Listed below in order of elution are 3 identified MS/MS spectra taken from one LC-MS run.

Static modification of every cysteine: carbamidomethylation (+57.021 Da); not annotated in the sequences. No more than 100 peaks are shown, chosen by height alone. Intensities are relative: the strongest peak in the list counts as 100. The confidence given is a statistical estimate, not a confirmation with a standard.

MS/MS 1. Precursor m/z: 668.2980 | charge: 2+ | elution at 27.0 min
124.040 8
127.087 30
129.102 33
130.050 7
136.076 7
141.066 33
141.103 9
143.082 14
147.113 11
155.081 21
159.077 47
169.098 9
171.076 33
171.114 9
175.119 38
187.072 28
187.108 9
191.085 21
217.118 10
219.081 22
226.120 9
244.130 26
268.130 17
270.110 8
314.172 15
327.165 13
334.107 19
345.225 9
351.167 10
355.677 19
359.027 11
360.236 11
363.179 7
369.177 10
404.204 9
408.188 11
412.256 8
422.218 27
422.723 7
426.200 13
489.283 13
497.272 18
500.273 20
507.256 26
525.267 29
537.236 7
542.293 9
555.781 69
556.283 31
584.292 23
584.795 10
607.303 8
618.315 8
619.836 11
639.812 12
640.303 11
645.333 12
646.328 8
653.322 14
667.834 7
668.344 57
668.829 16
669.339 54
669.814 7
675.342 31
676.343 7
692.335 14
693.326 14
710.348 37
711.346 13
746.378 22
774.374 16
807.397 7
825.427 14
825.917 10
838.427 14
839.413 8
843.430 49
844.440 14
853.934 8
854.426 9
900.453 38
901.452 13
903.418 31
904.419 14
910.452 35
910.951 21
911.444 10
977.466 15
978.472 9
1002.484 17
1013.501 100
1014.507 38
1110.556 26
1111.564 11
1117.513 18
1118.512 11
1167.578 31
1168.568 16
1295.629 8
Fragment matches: 175.12: y1+ +R | 345.23: y3+ +AV | 645.33: y6+ +AND | 774.37: y7+ +E | 903.42: y8+ +E | 1002.48: y9+ +V | 1117.51: y10+ +D | 219.08: b2+ +M[Oxidation]A | 334.11: b3+ +D | 155.08: b2-CH4SO+ | 270.11: b3-CH4SO+ | 369.18: b4-CH4SO+ | 191.09: a2+ | 904.42: y8+ iso1 | 1118.51: y10+ iso1
Candidates:
1) M[Oxidation]ADVEEANDAVR [good]
Share of listed intensity explained: 14% | Bond coverage: 7 of 11 | Residues the ladder does not order: M1-A2, A7-D9, A10-V11

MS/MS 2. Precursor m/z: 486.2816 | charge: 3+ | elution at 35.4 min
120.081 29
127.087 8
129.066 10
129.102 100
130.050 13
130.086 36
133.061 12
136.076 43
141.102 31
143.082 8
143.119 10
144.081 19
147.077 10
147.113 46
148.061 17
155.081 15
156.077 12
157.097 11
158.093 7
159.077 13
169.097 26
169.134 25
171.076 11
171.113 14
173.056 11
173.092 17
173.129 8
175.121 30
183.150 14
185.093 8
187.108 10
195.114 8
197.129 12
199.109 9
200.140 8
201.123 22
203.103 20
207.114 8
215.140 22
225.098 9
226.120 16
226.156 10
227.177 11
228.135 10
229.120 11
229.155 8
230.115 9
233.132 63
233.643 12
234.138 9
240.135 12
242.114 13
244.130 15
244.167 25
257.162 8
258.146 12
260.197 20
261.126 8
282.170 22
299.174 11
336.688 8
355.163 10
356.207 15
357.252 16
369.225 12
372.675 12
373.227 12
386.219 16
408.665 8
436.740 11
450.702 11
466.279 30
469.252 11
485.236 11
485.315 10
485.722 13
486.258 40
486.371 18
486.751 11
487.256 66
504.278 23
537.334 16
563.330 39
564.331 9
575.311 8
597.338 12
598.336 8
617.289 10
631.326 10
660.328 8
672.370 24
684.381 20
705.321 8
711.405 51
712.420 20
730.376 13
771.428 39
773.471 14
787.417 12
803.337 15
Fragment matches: 175.12: y1+ +R | 369.23: y3+ +PP | 466.28: y4+ +P | 233.64: y4++ | 563.33: y5+ +P | 282.17: y5++ | 773.47: y7+ +PL | 672.37: y13++ | 171.11: b2+ +IG | 158.09: y1-NH3+ | 143.12: a2+ | 564.33: y5+ iso1
Candidates:
1) IGEANKAPLPPPPR [good]
Share of listed intensity explained: 13% | Bond coverage: 7 of 13 | Residues the ladder does not order: E3-A7, P8-L9

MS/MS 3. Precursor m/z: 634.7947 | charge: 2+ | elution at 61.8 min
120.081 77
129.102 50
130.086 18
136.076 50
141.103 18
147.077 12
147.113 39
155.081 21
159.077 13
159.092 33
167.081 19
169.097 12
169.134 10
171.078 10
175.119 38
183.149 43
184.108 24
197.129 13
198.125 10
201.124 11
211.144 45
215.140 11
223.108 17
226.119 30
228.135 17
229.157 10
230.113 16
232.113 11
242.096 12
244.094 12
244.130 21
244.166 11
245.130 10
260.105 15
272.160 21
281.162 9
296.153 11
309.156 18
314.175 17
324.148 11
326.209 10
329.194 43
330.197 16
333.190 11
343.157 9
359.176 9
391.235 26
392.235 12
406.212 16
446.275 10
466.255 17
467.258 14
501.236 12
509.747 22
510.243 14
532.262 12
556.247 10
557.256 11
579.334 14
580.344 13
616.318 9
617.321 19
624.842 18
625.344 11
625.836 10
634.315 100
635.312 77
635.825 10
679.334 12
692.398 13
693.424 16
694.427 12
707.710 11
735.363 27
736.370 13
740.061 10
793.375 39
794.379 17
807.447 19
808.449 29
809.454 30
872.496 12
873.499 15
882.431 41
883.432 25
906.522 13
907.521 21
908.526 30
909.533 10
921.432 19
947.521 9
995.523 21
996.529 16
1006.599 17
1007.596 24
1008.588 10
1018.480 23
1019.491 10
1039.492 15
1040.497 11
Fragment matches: 175.12: y1+ +R | 532.26: y4+ +WNG | 679.33: y5+ +F | 793.38: y6+ +N | 921.43: y7+ +Q | 1018.48: y8+ +P | 509.75: y8++ | 501.24: y8-NH3++ | 223.11: a2+ | 120.08: F immonium | 136.08: Y immonium | 159.09: W immonium | 794.38: y6+ iso1 | 1019.49: y8+ iso1
Candidates:
1) YSPQNFWNGR [good]
Share of listed intensity explained: 19% | Bond coverage: 6 of 9 | Residues the ladder does not order: Y1-S2, W7-G9

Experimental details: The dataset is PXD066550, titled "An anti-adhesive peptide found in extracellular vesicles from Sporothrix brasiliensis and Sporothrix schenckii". The material is from Sporothrix sp. Proteins were digested with trypsin. MS/MS on Orbitrap Exploris 480, fragmentation by HCD.